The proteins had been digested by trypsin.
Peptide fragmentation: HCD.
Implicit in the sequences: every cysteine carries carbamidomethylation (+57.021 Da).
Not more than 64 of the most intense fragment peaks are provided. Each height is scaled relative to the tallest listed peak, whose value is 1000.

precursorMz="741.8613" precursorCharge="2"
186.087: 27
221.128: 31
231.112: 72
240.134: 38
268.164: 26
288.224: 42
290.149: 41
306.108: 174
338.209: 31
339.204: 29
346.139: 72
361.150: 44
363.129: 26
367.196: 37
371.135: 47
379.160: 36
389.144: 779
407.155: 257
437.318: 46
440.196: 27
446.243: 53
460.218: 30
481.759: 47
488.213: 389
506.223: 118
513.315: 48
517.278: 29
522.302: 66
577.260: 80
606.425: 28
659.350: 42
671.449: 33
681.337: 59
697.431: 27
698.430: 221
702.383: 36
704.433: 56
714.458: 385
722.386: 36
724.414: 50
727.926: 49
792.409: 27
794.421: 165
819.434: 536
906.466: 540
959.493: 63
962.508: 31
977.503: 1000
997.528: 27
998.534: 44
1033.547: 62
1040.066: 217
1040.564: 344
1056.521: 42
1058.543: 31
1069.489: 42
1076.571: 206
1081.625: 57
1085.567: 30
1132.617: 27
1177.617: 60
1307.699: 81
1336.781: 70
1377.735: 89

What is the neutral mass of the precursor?
Result 1481.708 Da; calc: (m/z − 1.00728) × 2.

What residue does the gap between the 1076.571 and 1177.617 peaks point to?
A difference of 101.046 is observed; it matches threonine (T), residue mass 101.048.

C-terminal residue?
Arginine, symbol R.

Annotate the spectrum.
y4: 522.302
y6 +AE: 722.386
y7 +P: 819.434
y8 +S: 906.466
y9 +A: 977.503
y10 +V: 1076.571
y11 +T: 1177.617
b2 +(carb)-DF: 306.108
b3 +T: 407.155
b4 +V: 506.223
b5 +A: 577.260
y9-H2O: 959.493
b3-H2O: 389.144
b4-H2O: 488.213
a3: 379.160

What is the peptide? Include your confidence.
(carb)-DFTVASPAEFVTR
Reliability: confident, 99%
Competing matches: -

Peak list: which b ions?
b2, b3, b4 and b5.

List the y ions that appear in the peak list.
y4, y6, y7, y8, y9, y10 and y11.